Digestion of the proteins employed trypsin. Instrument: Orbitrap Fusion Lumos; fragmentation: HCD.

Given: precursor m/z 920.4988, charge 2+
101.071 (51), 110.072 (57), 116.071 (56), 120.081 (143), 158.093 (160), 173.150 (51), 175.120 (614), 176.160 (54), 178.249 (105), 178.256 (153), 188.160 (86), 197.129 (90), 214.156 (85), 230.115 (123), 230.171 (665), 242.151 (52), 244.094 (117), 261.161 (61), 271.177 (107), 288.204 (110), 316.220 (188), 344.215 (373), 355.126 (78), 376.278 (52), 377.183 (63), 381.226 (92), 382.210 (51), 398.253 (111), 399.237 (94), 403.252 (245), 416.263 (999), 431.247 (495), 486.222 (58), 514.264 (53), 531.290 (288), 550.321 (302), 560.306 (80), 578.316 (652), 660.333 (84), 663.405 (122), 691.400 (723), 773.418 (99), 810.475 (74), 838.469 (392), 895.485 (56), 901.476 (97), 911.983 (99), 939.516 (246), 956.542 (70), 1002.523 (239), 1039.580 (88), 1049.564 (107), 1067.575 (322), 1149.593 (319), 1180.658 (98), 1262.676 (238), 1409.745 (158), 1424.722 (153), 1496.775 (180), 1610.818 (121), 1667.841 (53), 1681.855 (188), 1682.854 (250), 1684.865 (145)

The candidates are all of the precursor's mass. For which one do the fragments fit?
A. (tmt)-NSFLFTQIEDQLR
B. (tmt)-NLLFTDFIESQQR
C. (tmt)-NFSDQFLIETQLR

Chosen: A ((tmt)-NSFLFTQIEDQLR).

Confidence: firm
Fragment matches:
| m/z | ion |
|---|---|
| 101.071 | Imm-Q |
| 120.081 | Imm-F |
| 158.093 | y(1)-NH3 |
| 175.120 | y(1) |
| 214.156 | int QI-CO |
| 230.115 | int TQ |
| 230.171 | cleaved tag |
| 242.151 | int QI |
| 244.094 | int DQ |
| 261.161 | int FL |
| 271.177 | y(2)-NH3 |
| 288.204 | y(2) |
| 316.220 | a(1) |
| 344.215 | b(1) |
| 377.183 | int FTQ |
| 398.253 | y(3)-H2O |
| 399.237 | y(3)-NH3 |
| 403.252 | a(2) |
| 416.263 | y(3) |
| 431.247 | b(2) |
| 486.222 | int QIED |
| 514.264 | y(4)-NH3 |
| 531.290 | y(4) |
| 550.321 | a(3) |
| 560.306 | b(3)-H2O |
| 578.316 | b(3) |
| 660.333 | y(5) |
| 663.405 | a(4) |
| 691.400 | b(4) |
| 773.418 | y(6) |
| 810.475 | a(5) |
| 838.469 | b(5) |
| 901.476 | y(7) |
| 911.983 | parent-NH3++ |
| 939.516 | b(6) |
| 1002.523 | y(8) |
| 1039.580 | a(7) |
| 1049.564 | b(7)-H2O |
| 1067.575 | b(7) |
| 1149.593 | y(9) |
| 1180.658 | b(8) |
| 1262.676 | y(10) |
| 1409.745 | y(11) |
| 1424.722 | b(10) |
| 1496.775 | y(12) |